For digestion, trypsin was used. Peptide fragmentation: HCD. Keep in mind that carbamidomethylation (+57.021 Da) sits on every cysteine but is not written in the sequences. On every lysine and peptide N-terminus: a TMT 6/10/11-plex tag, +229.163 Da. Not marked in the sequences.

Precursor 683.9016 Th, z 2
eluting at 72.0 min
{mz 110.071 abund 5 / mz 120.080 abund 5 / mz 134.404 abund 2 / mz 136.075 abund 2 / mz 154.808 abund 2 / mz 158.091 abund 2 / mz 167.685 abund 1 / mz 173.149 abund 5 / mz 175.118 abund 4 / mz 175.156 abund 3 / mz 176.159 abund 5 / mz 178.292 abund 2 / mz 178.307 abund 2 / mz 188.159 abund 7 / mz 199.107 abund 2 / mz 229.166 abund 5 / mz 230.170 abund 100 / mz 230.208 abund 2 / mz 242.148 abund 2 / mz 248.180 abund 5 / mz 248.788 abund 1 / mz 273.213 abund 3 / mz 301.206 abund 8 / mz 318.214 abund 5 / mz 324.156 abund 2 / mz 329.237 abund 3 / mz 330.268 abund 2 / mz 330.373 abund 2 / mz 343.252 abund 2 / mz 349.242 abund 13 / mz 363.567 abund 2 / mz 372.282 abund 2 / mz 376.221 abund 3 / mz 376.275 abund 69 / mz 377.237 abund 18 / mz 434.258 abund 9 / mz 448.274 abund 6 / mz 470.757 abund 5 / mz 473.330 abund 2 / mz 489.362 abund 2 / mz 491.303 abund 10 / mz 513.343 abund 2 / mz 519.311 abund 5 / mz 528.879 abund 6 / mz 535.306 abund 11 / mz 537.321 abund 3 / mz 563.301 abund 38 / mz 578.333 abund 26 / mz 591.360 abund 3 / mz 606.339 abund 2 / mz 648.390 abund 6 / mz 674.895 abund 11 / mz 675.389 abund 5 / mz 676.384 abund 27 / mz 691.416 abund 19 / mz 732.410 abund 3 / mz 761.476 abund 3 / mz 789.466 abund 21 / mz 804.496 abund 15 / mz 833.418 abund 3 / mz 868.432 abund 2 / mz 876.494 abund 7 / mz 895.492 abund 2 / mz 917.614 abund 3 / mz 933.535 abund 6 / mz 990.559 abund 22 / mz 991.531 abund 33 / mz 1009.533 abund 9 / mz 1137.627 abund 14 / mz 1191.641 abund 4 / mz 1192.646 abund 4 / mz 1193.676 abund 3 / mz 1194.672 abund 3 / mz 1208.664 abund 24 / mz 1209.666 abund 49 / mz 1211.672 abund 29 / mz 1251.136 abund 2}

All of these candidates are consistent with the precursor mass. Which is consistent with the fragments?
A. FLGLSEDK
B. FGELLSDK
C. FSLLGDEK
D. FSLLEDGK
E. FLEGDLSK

Select B (FGELLSDK). Matched fragment ions of the b and y series: 6 for A, 14 for B, 4 for C, 4 for D and 6 for E.

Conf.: 99%
Matched peaks:
ion	m/z
immonium F	120.08
whole tag	230.17
a1	349.24
y1	376.28
b1	377.24
b2	434.26
y2	491.30
a3	535.31
b3	563.30
y3	578.33
a4	648.39
prec-H2O^2	674.90
prec-NH3^2	675.39
b4	676.38
y4	691.42
a5	761.48
b5	789.47
y5	804.50
b6	876.49
y6	933.54
y7	990.56
b7	991.53